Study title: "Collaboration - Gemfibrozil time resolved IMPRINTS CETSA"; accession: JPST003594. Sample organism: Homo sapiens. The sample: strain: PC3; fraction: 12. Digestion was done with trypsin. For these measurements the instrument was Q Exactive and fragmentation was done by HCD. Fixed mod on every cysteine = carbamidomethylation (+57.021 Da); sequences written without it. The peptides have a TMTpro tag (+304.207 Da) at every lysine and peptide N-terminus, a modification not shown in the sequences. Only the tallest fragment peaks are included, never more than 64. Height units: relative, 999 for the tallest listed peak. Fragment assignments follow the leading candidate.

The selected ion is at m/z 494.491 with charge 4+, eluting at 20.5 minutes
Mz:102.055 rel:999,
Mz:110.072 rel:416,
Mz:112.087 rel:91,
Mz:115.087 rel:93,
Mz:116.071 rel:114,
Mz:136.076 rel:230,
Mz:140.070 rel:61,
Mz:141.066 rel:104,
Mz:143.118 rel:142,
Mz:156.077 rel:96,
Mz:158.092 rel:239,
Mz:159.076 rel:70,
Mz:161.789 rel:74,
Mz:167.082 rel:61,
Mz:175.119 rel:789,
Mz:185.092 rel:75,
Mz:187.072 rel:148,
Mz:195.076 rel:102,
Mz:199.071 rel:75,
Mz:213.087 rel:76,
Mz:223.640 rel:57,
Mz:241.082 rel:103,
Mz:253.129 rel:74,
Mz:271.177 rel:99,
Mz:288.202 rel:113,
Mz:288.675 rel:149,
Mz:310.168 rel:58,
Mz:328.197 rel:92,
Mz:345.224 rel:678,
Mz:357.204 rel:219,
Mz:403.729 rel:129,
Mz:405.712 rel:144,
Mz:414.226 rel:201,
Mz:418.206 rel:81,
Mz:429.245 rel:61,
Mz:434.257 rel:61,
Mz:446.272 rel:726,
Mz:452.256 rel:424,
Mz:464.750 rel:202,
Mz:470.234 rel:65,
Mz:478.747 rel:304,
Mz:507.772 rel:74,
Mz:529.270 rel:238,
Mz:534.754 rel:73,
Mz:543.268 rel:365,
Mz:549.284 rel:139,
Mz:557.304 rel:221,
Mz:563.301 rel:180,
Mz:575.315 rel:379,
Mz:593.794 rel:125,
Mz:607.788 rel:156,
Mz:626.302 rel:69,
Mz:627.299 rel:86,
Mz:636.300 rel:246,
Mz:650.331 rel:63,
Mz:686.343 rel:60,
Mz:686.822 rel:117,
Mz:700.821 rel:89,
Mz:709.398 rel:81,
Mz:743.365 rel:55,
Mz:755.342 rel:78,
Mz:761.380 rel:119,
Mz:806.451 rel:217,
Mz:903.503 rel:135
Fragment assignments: 175.119 [y_1], 288.202 [y_2], 345.224 [y_3], 446.272 [y_4], 223.640 [y_4++], 575.315 [y_5], 761.380 [y_7], 288.675 [b_2++], 357.204 [b_3++], 414.226 [b_4++], 478.747 [b_5++], 543.268 [b_6++], 607.788 [b_7++], 636.300 [b_8++], 700.821 [b_9++], 158.092 [y_1-NH3], 271.177 [y_2-NH3], 328.197 [y_3-NH3], 429.245 [y_4-NH3], 557.304 [y_5-H2O], 686.343 [y_6-H2O], 743.365 [y_7-H2O], 405.712 [b_4-NH3++], 470.234 [b_5-NH3++], 534.754 [b_6-NH3++], 627.299 [b_8-H2O++], 141.066 [internal-TG-H2O], 159.076 [internal-TG], 187.072 [internal-EG], 102.055 [imm E], 110.072 [imm H], 112.087 [imm R-NH3]
Top hit: RDHNEEEGEETGLR (0.99)
Molecular formula: C73[13C]7H128N24[15N]2O32
Monoisotopic mass: 1973.9364 Da
Intensity explained: 66%
Backbone bonds with an ion: 12 of 13
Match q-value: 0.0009
Protein: Leucine-rich repeat flightless-interacting protein 1 (LRRFIP1, Q32MZ4)
Protein positions: 496-509
Species: Homo sapiens
Order taken from the database: R1-D2